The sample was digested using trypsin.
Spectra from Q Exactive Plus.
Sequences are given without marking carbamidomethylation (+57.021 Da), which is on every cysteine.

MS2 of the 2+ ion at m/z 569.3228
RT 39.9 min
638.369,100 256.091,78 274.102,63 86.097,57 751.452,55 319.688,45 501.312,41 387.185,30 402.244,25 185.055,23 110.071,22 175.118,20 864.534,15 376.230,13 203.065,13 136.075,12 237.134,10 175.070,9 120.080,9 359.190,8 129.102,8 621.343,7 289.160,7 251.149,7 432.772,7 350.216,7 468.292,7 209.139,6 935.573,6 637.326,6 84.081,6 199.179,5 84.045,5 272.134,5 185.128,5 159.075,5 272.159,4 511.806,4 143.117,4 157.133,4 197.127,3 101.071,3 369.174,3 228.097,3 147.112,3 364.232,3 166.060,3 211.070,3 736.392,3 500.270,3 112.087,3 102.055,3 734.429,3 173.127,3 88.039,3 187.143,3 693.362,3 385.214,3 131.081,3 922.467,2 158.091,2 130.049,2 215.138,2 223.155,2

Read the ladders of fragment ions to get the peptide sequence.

The precursor is at m/z 569.3228, its charge is 2+, and its neutral mass is 1136.631 Da.

y ions in order from the C-terminus, measured from water plus a proton (19.018):
y1 175.118: +156.100 = R
y2 289.160: +114.042 = N
y3 402.244: +113.084 = L/I
y4 501.312: +99.068 = V
y5 638.369: +137.057 = H
y6 751.452: +113.083 = L/I
y7 864.534: +113.082 = L/I
y8 935.573: +71.039 = A
Delta (MH+ - last y): 202.07 = possibly A + M, or D + S

From a start of one proton (1.007), the b ions read from the N-terminal end:
b2 203.065: +202.058 = possibly A + M, or D + S
b3 274.102: +71.037 = A
b4 387.185: +113.083 = L/I
b5 500.270: +113.085 = L/I
b6 637.326: +137.056 = H
b7 736.392: +99.066 = V
From the final b ion to the whole peptide (MH+ minus water): 383.24 = an open gap

Partial sequence: [202.058]ALLHVLNR. L = Leu or Ile.

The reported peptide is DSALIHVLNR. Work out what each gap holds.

DS weighs 202.059, for the gap of 202.058.
Whole peptide: calculated 1136.630 Da, measured 1136.631.

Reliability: 0.99
Annotation:
immonium L/I	86.10
a1+	88.04
immonium H	110.07
immonium R-NH3	112.09
int. SA-CO	131.08
int. AL-CO	157.13
y1-NH3+	158.09
int. SA	159.08
a2+	175.07
y1+	175.12
b2-H2O+	185.06
int. AL	185.13
b2+	203.07
int. HV-CO	209.14
int. IH-CO	223.16
int. HV	237.13
int. IH	251.15
b3-H2O+	256.09
y2-NH3+	272.13
int. SAL	272.16
b3+	274.10
y2+	289.16
y5++	319.69
int. IHV	350.22
a4+	359.19
int. LIH	364.23
b4-H2O+	369.17
y6++	376.23
y3-NH3+	385.21
b4+	387.19
y3+	402.24
y7++	432.77
y8++	468.29
b5+	500.27
y4+	501.31
y9++	511.81
y5-NH3+	621.34
b6+	637.33
y5+	638.37
y6-NH3+	734.43
b7+	736.39
y6+	751.45
y7+	864.53
y8+	935.57